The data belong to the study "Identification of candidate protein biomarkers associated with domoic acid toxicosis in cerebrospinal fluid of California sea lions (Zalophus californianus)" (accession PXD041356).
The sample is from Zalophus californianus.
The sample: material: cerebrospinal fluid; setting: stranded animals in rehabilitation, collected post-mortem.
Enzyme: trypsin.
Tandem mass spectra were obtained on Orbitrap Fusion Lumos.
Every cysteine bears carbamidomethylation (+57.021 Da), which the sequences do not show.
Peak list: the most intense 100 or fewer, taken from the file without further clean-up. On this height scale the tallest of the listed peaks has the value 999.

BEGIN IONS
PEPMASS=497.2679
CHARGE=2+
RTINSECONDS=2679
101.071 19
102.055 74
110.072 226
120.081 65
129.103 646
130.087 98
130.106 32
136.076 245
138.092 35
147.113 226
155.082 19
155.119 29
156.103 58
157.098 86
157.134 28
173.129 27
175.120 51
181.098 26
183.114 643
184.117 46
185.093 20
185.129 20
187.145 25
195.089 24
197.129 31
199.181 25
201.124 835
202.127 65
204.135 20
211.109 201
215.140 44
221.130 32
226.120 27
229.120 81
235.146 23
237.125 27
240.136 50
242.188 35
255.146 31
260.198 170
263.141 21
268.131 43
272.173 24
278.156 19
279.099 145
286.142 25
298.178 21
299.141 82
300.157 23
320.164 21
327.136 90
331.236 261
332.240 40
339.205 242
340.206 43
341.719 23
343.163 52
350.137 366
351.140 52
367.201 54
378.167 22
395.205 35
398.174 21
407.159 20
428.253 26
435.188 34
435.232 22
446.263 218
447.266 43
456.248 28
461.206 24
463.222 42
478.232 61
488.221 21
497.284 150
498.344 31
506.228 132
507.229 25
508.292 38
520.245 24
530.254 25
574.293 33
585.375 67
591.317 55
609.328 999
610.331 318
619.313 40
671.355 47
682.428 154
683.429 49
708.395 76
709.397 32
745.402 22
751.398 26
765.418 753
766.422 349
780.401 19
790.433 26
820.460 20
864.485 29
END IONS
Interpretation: EVGVYDALK
Posterior probability: 99%
Modifications: none
Elemental formula: C45H72N10O15
Matched intensity: 67%
Bond coverage: 8 of 8
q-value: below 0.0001
Protein's organism: Zalophus californianus
Observed mass: 992.521 Da
Order not shown by the fragments: none
Identified fragments:
- 102.055: a1
- 129.103: y1-H2O
- 130.087: y1-NH3
- 130.106: y1-H2O 13C
- 136.076: imm Y
- 147.113: y1
- 157.098: int VG
- 157.134: int AL-CO
- 185.129: int AL
- 201.124: a2
- 202.127: a2 13C
- 211.109: b2-H2O
- 229.120: b2
- 235.146: int VY-CO
- 242.188: y2-H2O
- 260.198: y2
- 263.141: int VY
- 268.131: b3-H2O
- 279.099: int YD
- 286.142: b3
- 300.157: int DAL
- 320.164: int GVY
- 331.236: y3
- 332.240: y3 13C
- 350.137: int YDA
- 351.140: int YDA 13C
- 367.201: b4-H2O
- 378.167: int VYD
- 428.253: y4-H2O
- 435.188: int GVYD
- 446.263: y4
- 447.266: y4 13C
- 463.222: int YDAL
- 591.317: y5-H2O
- 609.328: y5
- 610.331: y5 13C
- 708.395: y6
- 709.397: y6 13C
- 765.418: y7
- 766.422: y7 13C
- 864.485: y8